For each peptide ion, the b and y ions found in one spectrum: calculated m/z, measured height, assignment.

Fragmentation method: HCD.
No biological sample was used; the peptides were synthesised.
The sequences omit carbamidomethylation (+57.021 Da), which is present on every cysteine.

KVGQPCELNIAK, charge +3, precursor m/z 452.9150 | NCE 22
147.113 / 7 y1
218.150 / 10 y2
228.171 / 5 b2
255.655 / 7 b5²⁺
279.684 / 4 y5²⁺
285.192 / 2 b3
331.234 / 5 y3
335.671 / 5 b6²⁺
400.192 / 7 b7²⁺
413.251 / 39 b4
445.277 / 24 y4
456.734 / 2 b8²⁺
472.747 / 100 y8²⁺
510.303 / 11 b5
513.755 / 2 b9²⁺
558.361 / 40 y5
570.298 / 2 b10²⁺
670.334 / 5 b6
687.404 / 50 y6
799.377 / 7 b7
847.434 / 8 y7
944.487 / 4 y8
1026.504 / 2 b9

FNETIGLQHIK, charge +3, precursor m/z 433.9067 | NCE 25
147.113 / 25 y1
199.132 / 1 y3²⁺
260.197 / 18 y2
262.119 / 50 b2
263.161 / 3 y4²⁺
319.703 / 10 y5²⁺
348.214 / 50 y6²⁺
391.161 / 11 b3
397.256 / 23 y3
404.756 / 43 y7²⁺
455.279 / 31 y8²⁺
492.209 / 17 b4
519.801 / 47 y9²⁺
520.762 / 1 b9²⁺
525.314 / 34 y4
576.822 / 66 y10²⁺
638.398 / 15 y5
662.314 / 4 b6
695.420 / 100 y6
808.504 / 22 y7
909.552 / 16 y8

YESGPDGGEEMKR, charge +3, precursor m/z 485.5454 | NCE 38
175.119 / 47 y1
293.113 / 21 b2
303.214 / 11 y2
375.184 / 1 y6²⁺
403.695 / 23 y7²⁺
434.254 / 18 y3
461.208 / 13 y8²⁺
509.735 / 57 y9²⁺
538.245 / 20 y10²⁺
563.297 / 26 y4
581.761 / 2 y11²⁺
692.340 / 14 y5
749.361 / 29 y6
806.383 / 100 y7
921.409 / 83 y8
1018.462 / 10 y9
1075.484 / 4 y10

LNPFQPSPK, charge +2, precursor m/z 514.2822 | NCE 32
147.113 / 15 y1
228.134 / 26 b2
244.166 / 25 y2
331.198 / 6 y3
400.719 / 62 y7²⁺
428.250 / 55 y4
556.309 / 13 y5
703.377 / 28 y6
800.430 / 100 y7
914.473 / 3 y8